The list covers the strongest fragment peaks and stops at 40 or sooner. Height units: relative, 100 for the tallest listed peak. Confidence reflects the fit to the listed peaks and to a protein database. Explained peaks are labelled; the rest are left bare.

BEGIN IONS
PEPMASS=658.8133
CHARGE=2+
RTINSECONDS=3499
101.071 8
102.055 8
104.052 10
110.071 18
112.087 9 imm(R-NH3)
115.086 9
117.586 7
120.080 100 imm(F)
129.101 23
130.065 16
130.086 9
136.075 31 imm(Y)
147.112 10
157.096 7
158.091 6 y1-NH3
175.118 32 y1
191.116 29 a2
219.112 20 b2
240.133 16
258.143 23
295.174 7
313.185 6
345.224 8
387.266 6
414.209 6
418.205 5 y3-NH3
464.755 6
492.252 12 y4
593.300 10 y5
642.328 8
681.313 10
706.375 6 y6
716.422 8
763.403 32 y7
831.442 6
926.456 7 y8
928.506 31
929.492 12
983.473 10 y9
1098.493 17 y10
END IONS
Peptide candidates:
1. FADGYGLTGPYR [0.99]
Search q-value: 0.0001
Observed mass: 1315.612 Da
Probably co-isolated: VGTMPDESILVR [z=2] - b2 157.10, b3 258.14, y3 387.27, y6 716.42, y8 928.51

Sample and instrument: The sample comes from Nitrospira moscoviensis. The sample: run type: fraction series; strain: M-1; genome: NZ_CP011801.1; material: cells; medium: NOB mineral salts medium with nitrite; setting: membrane bioreactor, steady state; extract: soluble protein fraction, high pH reversed-phase fractionated; fraction: high pH fraction 4. The peptides come from proteins digested with trypsin. What were the spectra measured on? Q Exactive.